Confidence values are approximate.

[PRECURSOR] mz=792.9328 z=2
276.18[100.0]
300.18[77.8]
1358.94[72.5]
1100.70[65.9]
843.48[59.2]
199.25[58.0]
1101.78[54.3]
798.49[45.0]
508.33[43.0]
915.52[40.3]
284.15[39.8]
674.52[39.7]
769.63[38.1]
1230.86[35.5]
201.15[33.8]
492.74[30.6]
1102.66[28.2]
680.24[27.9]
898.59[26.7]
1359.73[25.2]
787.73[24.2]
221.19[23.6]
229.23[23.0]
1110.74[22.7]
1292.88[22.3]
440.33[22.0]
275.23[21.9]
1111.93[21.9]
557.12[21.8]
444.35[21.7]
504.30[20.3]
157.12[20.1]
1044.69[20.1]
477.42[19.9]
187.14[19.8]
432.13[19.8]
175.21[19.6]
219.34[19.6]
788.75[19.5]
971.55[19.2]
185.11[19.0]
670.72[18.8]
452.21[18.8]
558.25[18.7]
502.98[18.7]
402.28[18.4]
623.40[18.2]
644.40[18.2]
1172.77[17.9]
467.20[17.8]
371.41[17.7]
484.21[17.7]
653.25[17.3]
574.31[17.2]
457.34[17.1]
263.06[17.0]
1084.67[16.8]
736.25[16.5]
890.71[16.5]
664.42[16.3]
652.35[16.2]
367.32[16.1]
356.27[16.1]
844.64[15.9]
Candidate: LIGAEGEQIGIIDTR - almost certain
Mods: none; Error: -0.5 ppm; Explained intensity: 37%; Bond coverage: 11 of 14
Peak labels: y(2)+ (276.18), y(13)+ (1358.94), a(2)+ (199.25), b(8)+ (798.49), y(8)+ (915.52), b(3)+ (284.15), y(6)+ (674.52), y(11)+ (1230.86), y(13)++ (680.24), y(8)-NH3+ (898.59), y(7)+ (787.73), b(13)-NH3+ (1292.88), y(4)+ (504.30), y(1)-H2O+ (157.12), y(9)+ (1044.69), y(1)+ (175.21), b(5)+ (484.21), y(10)-NH3+ (1084.67), b(7)-H2O+ (652.35)

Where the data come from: Digestion enzyme: trypsin. Method used for fragmentation: HCD. Fragment masses are of low resolution, good to about 0.5 m/z.